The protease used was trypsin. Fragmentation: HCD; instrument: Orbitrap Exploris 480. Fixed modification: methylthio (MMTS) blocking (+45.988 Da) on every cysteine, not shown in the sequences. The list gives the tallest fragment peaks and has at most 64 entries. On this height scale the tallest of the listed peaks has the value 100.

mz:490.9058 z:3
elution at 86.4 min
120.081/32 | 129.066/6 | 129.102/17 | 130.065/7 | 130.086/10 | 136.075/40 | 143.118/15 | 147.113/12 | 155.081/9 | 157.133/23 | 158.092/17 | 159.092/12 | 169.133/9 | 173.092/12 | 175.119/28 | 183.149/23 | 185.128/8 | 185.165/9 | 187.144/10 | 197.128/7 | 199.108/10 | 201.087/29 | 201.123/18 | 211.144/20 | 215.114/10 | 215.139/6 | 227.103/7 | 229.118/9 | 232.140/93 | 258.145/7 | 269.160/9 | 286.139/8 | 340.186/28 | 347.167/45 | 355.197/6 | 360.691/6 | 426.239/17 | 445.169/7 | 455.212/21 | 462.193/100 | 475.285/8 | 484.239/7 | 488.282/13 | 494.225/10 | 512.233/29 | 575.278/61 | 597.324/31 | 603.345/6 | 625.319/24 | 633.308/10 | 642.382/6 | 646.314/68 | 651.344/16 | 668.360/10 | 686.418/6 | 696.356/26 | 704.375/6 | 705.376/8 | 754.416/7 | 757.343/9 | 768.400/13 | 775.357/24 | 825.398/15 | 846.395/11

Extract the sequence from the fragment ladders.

Converting the precursor at m/z 490.9058 (3+) to neutral mass gives 1469.696 Da.

y series, read from the C-terminus, beginning at water plus a proton (19.018):
y1 175.119: +156.101 = R
y2 232.140: +57.021 = G
y3 347.167: +115.027 = D
y4 462.193: +115.026 = D
y5 575.278: +113.085 = L/I
y6 646.314: +71.036 = A
y7 775.357: +129.043 = E
y8 846.395: +71.038 = A
Spacing between the final y ion and MH+: 624.31 = a stretch of undetermined residues

b series, read from the N-terminus, starting from a proton (1.007):
b2 211.144: +210.137 = a gap consistent with L/I + P
b3 340.186: +129.042 = E
b4 455.212: +115.026 = D
b5 512.233: +57.021 = G
b6 625.319: +113.086 = L/I
b7 696.356: +71.037 = A
b8 825.398: +129.042 = E

These singly charged ions give only part of the sequence: [210.137 Da]EDGLAEALDDGR. Read L as L or I.

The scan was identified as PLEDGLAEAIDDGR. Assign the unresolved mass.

PL accounts for the 210.137 gap (calc. 210.137).
Its calculated mass is 1469.700 Da, and the precursor gives 1469.696.

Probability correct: 0.99
Fragment assignments: 175.12 y1 | 232.14 y2 | 347.17 y3 | 462.19 y4 | 575.28 y5 | 646.31 y6 | 775.36 y7 | 846.40 y8 | 211.14 b2 | 340.19 b3 | 455.21 b4 | 512.23 b5 | 625.32 b6 | 696.36 b7 | 825.40 b8 | 158.09 y1-17 | 215.11 y2-17 | 445.17 y4-17 | 757.34 y7-18 | 494.23 b5-18 | 183.15 a2 | 484.24 a5 | 597.32 a6 | 668.36 a7 | 157.13 internal LA-28 | 173.09 internal AE-28 | 185.13 internal LA | 201.09 internal AE | 201.12 internal ID-28 | 229.12 internal ID | 286.14 internal DGL